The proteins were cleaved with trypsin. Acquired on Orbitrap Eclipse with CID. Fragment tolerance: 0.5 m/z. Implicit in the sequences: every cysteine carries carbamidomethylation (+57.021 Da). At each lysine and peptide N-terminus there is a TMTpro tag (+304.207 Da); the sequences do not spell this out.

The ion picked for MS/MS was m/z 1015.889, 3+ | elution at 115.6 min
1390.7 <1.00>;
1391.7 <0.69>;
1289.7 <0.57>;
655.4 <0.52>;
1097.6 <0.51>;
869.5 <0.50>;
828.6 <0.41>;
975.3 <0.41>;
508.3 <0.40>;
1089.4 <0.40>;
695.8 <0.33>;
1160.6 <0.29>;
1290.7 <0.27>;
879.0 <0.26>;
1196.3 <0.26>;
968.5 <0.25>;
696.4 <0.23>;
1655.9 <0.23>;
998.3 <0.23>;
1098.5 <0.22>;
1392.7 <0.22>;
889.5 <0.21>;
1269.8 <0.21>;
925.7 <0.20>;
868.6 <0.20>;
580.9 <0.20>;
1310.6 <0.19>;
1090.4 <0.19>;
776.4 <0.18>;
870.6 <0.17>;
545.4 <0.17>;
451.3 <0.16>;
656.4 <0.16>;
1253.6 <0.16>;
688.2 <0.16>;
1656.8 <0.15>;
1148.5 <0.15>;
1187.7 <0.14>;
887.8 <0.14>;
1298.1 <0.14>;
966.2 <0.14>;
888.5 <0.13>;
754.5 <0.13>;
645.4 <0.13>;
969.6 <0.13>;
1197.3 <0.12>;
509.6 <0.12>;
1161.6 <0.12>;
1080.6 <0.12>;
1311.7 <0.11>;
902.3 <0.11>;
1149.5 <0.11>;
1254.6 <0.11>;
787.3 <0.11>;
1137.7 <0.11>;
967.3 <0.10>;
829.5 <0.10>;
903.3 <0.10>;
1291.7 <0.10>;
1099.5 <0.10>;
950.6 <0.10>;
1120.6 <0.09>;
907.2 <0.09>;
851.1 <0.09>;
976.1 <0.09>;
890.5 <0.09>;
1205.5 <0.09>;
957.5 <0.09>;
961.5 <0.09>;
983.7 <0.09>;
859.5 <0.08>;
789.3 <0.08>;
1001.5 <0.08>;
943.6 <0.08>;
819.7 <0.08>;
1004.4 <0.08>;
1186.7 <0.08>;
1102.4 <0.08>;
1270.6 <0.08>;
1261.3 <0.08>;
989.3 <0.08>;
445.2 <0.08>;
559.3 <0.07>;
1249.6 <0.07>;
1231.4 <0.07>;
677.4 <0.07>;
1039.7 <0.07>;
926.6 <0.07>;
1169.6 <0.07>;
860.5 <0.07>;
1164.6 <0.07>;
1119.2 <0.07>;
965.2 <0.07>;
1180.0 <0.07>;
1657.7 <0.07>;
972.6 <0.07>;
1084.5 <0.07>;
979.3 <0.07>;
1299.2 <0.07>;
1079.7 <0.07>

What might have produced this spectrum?
IVCVIEAAETPFTGGVEVDVFGK, 0.99

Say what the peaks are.
445.2 [b5++], 451.3 [y1+], 508.3 [y2+], 655.4 [y3+], 656.4 [y3+ 13C], 677.4 [b3+], 695.8 [b10++], 754.5 [y4+], 776.4 [b4+], 828.6 [y13++], 859.5 [b13-H2O++], 868.6 [b13++], 869.5 [y5+], 870.6 [y5+ 13C], 879.0 [y14++], 889.5 [b5+], 890.5 [b5+ 13C], 925.7 [b15++], 943.6 [y15++], 966.2 [b16-H2O++], 968.5 [y6+], 969.6 [y6+ 13C], 975.3 [b16++], 979.3 [y16++], 1039.7 [b17++], 1089.4 [b18++], 1097.6 [y7+], 1098.5 [y7+ 13C], 1137.7 [b19-H2O++], 1160.6 [b8+], 1161.6 [b8+ 13C], 1196.3 [b20++], 1253.6 [y9+], 1254.6 [y9+ 13C], 1269.8 [b21++], 1289.7 [b9+], 1290.7 [b9+ 13C], 1298.1 [b22++], 1310.6 [y10+], 1311.7 [y10+ 13C], 1390.7 [b10+], 1391.7 [b10+ 13C], 1655.9 [y13+], 1656.8 [y13+ 13C]